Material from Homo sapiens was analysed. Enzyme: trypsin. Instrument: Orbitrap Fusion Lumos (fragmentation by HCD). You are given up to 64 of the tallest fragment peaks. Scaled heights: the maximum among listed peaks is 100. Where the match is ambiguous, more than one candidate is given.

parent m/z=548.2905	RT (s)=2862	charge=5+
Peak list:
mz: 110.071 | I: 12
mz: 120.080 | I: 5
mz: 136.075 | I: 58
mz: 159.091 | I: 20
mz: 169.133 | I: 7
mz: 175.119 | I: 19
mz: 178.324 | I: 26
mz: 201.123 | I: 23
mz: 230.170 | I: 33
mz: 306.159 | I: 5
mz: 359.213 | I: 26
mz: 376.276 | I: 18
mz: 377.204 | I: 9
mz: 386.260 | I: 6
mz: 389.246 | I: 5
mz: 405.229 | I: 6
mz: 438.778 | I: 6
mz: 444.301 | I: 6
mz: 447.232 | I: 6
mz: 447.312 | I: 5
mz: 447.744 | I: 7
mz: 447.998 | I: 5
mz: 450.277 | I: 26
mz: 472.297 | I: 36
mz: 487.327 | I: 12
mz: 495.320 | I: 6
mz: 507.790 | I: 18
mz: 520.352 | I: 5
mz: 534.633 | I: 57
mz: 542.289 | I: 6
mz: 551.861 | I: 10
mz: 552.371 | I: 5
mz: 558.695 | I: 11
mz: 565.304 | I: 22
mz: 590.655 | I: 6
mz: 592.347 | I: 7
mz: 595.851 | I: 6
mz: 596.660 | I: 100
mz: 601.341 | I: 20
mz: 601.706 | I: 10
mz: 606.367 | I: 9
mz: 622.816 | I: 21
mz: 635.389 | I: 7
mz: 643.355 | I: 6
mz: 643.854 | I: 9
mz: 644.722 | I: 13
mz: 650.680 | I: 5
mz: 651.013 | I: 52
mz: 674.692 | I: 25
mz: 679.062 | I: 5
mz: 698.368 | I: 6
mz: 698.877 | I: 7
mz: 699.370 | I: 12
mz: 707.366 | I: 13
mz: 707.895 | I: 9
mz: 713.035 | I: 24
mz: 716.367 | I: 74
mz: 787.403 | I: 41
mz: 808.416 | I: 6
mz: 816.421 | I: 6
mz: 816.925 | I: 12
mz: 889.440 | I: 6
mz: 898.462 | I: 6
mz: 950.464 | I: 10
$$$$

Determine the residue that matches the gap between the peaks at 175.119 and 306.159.
Taking the difference yields 131.040, in agreement with methionine (M), residue mass 131.040.

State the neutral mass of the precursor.
The expression (m/z − 1.00728) × 5 evaluates to 2736.416 Da.

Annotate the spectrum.
m/z 175.12: y_1
m/z 306.16: y_2
m/z 405.23: y_3
m/z 542.29: y_4
m/z 450.28: y_5 2+
m/z 507.79: y_6 2+
m/z 565.30: y_7 2+
m/z 377.20: y_7 3+
m/z 622.82: y_8 2+
m/z 534.63: y_9 3+
m/z 596.66: y_10 3+
m/z 651.01: y_11 3+
m/z 674.69: y_12 3+
m/z 713.04: y_13 3+
m/z 359.21: b_1
m/z 472.30: b_2
m/z 601.34: b_3
m/z 716.37: b_4
m/z 787.40: b_5
m/z 950.46: b_6
m/z 444.30: a_2
m/z 110.07: imm H
m/z 136.08: imm Y
m/z 159.09: imm W
m/z 230.17: tag ion

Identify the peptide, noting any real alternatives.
{"[TMT6plex]-ELEDAYWK[TMT6plex]DDDK[TMT6plex]HVMR": 0.99}

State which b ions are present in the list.
b1, b2, b3, b4, b5 and b6.

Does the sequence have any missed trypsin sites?
Yes, 2; the enzyme did not cut after K8 and K12.